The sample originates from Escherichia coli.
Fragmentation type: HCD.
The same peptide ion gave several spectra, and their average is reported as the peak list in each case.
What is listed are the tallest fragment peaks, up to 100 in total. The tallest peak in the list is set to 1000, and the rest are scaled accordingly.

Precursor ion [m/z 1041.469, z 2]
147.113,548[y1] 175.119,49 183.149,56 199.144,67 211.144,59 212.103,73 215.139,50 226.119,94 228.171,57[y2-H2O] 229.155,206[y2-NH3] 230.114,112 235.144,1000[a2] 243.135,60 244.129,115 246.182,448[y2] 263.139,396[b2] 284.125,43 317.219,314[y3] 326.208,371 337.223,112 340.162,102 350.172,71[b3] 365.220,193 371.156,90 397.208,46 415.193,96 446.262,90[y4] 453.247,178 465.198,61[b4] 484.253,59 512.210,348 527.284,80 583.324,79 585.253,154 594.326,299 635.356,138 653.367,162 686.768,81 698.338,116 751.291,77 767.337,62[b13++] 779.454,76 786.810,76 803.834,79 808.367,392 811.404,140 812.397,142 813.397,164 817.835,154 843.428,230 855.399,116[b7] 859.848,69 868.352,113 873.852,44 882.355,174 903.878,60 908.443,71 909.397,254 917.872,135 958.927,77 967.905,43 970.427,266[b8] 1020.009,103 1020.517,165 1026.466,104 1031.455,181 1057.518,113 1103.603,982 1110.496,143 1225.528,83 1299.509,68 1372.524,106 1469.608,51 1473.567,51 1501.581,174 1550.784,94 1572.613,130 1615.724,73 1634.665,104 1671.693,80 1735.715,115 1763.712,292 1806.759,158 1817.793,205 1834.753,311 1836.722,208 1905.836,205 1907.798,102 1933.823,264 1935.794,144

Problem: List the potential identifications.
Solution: YVSDSFRDCFALECEAVK, 99%

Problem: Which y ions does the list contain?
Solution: y1, y2, y3 and y4.

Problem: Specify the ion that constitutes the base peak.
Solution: The peak at m/z 235.144 is assigned to a2, which represents the first 2 residues (YV), charge 1+, minus CO.